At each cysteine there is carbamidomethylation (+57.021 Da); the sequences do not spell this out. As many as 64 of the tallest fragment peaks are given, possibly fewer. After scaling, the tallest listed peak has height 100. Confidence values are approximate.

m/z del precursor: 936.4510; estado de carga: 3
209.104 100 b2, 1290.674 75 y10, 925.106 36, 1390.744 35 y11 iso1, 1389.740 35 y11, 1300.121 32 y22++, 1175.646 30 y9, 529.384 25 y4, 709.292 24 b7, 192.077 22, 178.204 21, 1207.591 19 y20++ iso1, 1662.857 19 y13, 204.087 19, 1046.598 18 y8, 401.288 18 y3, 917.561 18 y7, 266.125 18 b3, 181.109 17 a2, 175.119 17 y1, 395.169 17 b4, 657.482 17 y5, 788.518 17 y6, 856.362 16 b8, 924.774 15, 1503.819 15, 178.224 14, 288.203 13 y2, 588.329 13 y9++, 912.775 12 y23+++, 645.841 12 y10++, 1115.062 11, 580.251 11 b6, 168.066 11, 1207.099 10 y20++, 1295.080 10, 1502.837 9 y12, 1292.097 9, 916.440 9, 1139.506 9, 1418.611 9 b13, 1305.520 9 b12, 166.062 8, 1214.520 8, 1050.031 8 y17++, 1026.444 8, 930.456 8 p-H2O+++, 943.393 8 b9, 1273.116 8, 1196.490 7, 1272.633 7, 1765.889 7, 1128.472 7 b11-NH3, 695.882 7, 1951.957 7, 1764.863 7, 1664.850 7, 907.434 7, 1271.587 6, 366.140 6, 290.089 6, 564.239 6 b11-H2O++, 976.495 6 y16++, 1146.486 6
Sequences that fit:
#1 AHGEGQEFSTTCLVDEEEMKKLLR (99%)
Modified residues: only the fixed ones
Theoretical neutral mass: 2806.3266 Da
Share of listed intensity explained: 69%
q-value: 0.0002

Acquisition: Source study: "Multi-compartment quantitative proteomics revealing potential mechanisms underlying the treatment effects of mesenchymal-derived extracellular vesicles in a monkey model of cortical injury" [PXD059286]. Sample: Macaca mulatta. Experimental condition: material: depleted plasma; health: cortical injury of primary motor cortex; time: 14 days after injury (before second infusion). The peptides result from digestion with trypsin. MS/MS on Orbitrap Fusion Lumos, fragmentation by HCD.